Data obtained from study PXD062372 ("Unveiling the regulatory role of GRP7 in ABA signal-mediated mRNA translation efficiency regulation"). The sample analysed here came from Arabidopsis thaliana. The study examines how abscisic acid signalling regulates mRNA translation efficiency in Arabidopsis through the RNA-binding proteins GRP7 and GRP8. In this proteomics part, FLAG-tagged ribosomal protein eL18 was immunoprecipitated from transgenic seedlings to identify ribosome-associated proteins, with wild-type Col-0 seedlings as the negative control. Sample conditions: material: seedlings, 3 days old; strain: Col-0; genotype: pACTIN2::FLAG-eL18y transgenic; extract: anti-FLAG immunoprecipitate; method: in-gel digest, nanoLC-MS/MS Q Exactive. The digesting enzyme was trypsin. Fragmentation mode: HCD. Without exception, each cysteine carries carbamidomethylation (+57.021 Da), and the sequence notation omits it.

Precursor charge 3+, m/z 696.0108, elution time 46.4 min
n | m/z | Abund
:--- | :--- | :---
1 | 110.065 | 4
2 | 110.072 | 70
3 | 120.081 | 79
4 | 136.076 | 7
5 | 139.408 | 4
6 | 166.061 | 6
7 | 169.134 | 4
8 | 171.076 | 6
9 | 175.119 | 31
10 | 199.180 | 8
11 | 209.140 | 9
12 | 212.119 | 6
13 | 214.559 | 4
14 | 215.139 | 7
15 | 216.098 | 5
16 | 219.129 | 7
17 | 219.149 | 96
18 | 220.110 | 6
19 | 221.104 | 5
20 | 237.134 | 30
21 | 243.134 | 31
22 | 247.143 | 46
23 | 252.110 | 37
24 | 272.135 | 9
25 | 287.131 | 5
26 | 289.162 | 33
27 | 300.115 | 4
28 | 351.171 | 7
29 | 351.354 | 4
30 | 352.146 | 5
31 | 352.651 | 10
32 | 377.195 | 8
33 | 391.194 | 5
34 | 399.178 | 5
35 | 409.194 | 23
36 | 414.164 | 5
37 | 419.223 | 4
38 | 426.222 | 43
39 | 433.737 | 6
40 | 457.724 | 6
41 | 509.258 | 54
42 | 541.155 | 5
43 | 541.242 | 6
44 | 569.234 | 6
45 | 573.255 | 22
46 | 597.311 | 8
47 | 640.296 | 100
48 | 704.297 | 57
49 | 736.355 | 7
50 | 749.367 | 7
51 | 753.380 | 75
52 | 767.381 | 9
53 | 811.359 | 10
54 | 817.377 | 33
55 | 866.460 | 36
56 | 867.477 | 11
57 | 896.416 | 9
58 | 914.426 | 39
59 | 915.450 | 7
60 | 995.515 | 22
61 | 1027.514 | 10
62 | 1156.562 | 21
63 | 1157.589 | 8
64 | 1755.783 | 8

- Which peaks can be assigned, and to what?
  Imm-H: 110.07
Imm-F: 120.08
y1+: 175.12
internal-VH-CO: 209.14
internal-EL-CO: 215.14
internal-NT: 216.10
a2+: 219.15
internal-VH: 237.13
internal-EL: 243.13
b2+: 247.14
internal-HN: 252.11
y2-NH3+: 272.14
y4++: 287.13
y2+: 289.16
y5++: 352.65
y6-CH4SO++: 377.20
y6++: 409.19
y3+: 426.22
b8++: 457.72
y4-CH4SO+: 509.26
y4+: 573.26
b5+: 597.31
y5-CH4SO+: 640.30
y5+: 704.30
y12-H2O++: 736.36
y6-CH4SO+: 753.38
b7-H2O+: 767.38
y6+: 817.38
y7-CH4SO+: 866.46
b8-H2O+: 896.42
b8+: 914.43
b9+: 1027.51
b10+: 1156.56

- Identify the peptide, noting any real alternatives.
  FVVHNTSELELLMM[Oxidation]HNR
P(correct): 0.98